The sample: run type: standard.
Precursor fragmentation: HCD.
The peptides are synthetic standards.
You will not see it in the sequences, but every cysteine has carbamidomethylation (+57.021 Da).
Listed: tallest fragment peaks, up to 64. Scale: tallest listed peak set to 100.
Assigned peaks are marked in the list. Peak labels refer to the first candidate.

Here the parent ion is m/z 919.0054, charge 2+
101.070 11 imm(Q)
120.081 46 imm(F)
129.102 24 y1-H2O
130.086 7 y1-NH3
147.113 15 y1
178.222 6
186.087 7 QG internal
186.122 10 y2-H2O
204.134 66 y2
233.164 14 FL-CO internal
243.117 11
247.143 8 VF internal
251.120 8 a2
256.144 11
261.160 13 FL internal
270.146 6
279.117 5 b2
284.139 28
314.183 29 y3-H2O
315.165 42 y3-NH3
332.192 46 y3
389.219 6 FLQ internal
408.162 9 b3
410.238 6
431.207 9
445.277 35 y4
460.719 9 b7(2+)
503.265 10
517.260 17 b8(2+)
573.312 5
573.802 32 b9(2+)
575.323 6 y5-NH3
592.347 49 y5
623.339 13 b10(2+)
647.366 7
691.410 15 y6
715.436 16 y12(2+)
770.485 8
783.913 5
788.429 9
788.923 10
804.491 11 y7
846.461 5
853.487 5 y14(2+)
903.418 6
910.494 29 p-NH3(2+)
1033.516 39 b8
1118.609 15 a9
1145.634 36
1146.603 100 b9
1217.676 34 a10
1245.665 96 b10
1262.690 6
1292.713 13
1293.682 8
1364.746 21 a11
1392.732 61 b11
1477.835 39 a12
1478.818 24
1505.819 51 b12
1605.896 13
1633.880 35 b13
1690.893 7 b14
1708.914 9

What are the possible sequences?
{"MFEIRNELLVFLQGK": 0.99}